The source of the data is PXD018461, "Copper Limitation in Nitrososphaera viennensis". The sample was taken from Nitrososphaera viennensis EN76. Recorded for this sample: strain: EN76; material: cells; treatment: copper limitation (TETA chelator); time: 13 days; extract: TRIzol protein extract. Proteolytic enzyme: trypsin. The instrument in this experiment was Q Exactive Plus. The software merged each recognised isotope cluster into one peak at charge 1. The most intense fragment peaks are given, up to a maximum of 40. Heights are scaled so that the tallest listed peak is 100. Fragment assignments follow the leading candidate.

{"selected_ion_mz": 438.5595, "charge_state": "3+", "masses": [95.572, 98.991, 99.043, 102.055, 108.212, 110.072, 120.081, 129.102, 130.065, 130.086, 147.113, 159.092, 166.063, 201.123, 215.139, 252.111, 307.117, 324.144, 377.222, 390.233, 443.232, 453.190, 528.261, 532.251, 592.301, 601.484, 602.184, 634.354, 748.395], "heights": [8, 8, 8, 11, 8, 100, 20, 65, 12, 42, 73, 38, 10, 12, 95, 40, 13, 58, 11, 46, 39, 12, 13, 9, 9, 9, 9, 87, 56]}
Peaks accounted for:
147.11: y1
390.23: y4
634.35: y6
748.40: y7
443.23: y8(2+)
129.10: y1-H2O
130.09: y1-NH3
215.14: a2
252.11: HN internal
324.14: WH internal
453.19: EWH internal
102.06: imm E
110.07: imm H
120.08: imm F
159.09: imm W
Peptide matches:
- LEWHNPFGSVK 99%
Mods: none | Molecular formula: C62H88N16O16 | Calculated mass: 1312.6564 Da | Bond coverage: 5 of 10 | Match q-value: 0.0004 | Protein match: Cysteine synthase (cysM2, A0A060HED8) | Protein's organism: Nitrososphaera viennensis